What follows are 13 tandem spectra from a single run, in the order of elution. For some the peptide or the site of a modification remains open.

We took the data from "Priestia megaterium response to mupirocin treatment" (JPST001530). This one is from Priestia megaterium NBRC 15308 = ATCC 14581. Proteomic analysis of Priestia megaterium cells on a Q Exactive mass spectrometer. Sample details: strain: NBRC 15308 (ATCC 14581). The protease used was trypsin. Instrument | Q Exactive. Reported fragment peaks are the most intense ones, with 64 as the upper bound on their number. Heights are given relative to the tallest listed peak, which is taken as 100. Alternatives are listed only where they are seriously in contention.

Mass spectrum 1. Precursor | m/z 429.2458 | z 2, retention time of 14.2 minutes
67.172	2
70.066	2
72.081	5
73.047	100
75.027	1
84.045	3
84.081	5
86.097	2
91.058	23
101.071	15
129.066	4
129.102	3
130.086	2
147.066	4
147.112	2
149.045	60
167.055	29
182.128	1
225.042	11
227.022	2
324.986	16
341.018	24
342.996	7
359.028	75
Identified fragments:
101.071	a2
84.081	Imm-K-NH3
72.081	Imm-V
129.066	b2
84.045	Imm-Q-NH3
129.102	y1-H2O
130.086	y1-NH3
147.112	y1
Putative peptide: GAQAANVVK 30%

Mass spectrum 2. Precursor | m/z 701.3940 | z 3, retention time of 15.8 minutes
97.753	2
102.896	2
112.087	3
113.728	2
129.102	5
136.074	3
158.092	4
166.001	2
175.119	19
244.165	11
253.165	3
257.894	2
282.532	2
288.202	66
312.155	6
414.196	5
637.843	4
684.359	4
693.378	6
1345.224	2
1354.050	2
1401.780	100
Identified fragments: -
Putative peptide: unidentified

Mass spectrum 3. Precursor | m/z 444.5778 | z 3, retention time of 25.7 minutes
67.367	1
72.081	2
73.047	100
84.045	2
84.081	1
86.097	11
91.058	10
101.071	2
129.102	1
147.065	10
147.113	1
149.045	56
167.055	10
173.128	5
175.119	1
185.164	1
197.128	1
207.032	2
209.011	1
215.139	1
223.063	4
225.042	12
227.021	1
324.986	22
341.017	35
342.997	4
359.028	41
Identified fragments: -
Putative peptide: unknown

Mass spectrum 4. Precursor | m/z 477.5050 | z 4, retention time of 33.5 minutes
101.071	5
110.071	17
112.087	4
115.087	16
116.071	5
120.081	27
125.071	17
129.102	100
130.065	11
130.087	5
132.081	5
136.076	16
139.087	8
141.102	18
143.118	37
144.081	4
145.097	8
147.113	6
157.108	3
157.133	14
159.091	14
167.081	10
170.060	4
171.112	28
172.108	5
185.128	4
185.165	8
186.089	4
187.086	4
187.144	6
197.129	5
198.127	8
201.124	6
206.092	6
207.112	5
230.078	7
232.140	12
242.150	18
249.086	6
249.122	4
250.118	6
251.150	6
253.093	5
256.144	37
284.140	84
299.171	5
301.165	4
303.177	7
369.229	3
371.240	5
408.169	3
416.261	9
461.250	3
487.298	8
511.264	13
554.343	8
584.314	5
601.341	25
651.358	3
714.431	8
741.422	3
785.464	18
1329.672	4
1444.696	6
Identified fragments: -
Putative peptide: unassigned
Part of the spectrum fits: AVAINAIAGR (2+), giving b2 171.112, y2 232.140, b3 242.150, y3 303.177, y4 416.261, y5 487.298, y6 601.341, y8 785.464

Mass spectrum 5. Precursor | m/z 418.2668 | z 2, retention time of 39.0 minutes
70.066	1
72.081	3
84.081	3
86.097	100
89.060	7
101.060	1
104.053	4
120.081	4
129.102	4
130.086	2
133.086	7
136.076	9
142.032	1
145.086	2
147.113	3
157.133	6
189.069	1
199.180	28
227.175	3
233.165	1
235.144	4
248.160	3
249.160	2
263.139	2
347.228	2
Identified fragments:
86.097	Imm-L/I
199.180	a2
136.076	Imm-Y
129.102	y1-H2O
235.144	int YV-CO
248.160	y2
227.175	b2
147.113	y1
72.081	Imm-V
84.081	Imm-K-NH3
263.139	int YV
130.086	y1-NH3
347.228	y3
Putative peptide: LLYVVTK 35%

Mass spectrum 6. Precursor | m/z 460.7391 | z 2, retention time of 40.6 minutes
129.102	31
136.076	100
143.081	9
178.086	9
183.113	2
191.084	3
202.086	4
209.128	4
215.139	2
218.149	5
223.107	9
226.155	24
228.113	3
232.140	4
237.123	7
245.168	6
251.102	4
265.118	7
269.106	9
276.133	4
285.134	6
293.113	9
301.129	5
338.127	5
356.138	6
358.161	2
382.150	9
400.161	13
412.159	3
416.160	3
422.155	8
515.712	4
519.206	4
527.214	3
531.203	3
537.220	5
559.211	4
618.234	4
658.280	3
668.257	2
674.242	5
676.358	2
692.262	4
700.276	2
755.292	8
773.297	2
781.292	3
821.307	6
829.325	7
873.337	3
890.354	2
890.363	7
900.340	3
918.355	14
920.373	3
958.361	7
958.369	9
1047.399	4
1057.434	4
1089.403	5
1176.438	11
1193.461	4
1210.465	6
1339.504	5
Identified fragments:
129.102	y1-H2O
218.149	y2
676.358	y6
Putative peptide: FPTLEDAK 30%

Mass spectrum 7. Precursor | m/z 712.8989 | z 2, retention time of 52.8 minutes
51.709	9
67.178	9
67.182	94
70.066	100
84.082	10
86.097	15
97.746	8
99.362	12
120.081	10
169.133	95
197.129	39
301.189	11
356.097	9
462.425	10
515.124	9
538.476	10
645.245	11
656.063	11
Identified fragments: -
Putative peptide: no reliable match

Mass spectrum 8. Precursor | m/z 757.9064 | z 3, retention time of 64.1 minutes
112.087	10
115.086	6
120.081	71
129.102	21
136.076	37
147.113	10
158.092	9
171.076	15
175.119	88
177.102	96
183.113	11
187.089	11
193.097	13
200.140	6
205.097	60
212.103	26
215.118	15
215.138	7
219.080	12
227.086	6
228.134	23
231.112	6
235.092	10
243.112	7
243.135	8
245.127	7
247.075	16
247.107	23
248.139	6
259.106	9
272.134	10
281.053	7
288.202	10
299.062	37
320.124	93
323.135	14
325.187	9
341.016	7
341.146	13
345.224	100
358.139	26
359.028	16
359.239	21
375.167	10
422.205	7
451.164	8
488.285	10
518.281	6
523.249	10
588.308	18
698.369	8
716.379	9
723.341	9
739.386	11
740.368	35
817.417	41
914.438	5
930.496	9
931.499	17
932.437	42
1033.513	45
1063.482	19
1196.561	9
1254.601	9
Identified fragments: -
Putative peptide: no confident match

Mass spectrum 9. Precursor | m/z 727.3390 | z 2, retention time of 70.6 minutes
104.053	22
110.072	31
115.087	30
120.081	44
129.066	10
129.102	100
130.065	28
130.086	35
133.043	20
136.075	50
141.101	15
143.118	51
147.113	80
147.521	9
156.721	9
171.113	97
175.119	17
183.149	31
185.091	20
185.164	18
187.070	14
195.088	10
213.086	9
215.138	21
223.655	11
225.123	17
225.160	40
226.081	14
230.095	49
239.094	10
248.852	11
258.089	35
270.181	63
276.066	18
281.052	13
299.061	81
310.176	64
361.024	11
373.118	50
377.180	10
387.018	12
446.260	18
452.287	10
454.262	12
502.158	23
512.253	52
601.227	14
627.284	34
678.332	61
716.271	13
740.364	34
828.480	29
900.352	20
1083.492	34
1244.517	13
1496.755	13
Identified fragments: -
Putative peptide: no peptide assigned

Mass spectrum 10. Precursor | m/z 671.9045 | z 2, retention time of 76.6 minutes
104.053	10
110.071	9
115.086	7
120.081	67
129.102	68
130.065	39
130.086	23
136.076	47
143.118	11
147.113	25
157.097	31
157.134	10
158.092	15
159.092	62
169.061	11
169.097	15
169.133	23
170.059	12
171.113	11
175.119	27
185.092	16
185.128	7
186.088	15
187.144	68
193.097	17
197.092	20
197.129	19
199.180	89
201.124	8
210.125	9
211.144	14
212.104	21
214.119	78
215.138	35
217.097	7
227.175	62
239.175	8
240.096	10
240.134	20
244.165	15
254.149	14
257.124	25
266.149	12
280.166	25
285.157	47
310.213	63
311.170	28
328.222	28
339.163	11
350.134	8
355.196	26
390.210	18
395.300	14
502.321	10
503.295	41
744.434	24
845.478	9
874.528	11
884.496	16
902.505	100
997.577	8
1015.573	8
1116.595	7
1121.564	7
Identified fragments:
902.505	y9
199.180	a2
310.213	b3-H2O
227.175	b2
503.295	y4
328.222	b3
175.119	y1
744.434	y7
390.210	y3
884.496	y9-H2O
158.092	y1-NH3
845.478	y8
997.577	y10-H2O
1015.573	y10
Putative peptide: ILTIGTAGILQSR 50%; else IITIGTAGILQSR 50%

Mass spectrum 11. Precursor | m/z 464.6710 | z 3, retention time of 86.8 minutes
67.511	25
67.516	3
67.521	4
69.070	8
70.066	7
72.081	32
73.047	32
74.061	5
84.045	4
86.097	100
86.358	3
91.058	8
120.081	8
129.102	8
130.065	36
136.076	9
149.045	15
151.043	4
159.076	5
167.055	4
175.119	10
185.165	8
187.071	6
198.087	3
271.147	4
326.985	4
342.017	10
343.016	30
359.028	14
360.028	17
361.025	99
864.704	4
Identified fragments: -
Putative peptide: not identified

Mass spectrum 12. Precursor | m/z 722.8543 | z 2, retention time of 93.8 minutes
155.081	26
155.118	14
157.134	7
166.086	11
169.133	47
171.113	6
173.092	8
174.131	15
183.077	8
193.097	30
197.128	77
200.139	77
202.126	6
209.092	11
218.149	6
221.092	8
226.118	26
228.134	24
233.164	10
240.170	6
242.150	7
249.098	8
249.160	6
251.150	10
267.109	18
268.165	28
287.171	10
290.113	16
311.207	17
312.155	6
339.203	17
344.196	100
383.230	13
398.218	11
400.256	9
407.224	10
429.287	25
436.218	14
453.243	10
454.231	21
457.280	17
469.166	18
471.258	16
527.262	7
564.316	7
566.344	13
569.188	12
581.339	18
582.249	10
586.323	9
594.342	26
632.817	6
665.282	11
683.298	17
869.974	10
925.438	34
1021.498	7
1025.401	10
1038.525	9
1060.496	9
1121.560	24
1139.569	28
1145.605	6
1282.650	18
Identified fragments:
1060.496	y8
586.323	y4
173.092	a2
183.077	b2-H2O
Putative peptide: EAALDEMVYYIK 50%

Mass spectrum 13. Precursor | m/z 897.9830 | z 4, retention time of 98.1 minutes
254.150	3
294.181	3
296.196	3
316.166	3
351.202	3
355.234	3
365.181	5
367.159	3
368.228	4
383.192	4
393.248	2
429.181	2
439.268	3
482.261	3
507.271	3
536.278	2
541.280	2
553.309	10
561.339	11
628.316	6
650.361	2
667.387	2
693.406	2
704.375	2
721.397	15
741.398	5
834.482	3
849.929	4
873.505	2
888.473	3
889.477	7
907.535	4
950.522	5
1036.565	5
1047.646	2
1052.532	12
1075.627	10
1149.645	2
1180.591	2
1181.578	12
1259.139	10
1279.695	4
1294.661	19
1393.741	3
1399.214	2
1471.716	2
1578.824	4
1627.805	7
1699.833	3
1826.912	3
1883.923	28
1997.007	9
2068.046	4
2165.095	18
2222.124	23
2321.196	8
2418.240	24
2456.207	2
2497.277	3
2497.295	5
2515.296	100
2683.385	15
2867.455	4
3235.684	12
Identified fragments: -
Putative peptide: unassigned
Part of the spectrum fits: EGLTVLEYFISTHGAR (2+), giving y5 541.280, y6 628.316, y7 741.398, y8 888.473, b9 1052.532